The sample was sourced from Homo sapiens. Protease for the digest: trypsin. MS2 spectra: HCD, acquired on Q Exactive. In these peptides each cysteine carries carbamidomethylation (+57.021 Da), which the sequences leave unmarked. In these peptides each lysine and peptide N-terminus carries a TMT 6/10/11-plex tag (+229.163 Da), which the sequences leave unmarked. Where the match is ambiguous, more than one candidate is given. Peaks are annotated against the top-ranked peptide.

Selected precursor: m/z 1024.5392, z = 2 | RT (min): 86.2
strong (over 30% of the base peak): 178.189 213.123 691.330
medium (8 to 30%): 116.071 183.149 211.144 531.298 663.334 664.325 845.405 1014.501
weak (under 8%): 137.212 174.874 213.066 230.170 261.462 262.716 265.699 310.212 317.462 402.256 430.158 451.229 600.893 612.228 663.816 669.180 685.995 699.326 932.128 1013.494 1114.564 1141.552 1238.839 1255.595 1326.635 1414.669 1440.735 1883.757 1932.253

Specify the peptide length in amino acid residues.
It contains 18 residues.

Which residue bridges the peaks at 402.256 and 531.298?
Measured gap 129.042 versus residue mass 129.043: a match to glutamate (E).

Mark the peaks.
116.071	y1+
183.149	int PL-CO
211.144	int PL
213.123	y2+
230.170	tag ion
310.212	int PLV
402.256	b2+
451.229	int PGPAQ
531.298	b3+
663.334	a4+
691.330	b4+
845.405	b6+
1013.494	b8+
1014.501	b8+ M+1
1141.552	b9+
1255.595	b10+
1326.635	b11+

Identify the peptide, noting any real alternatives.
- TAECPGPAQNASPLVLPP: 0.99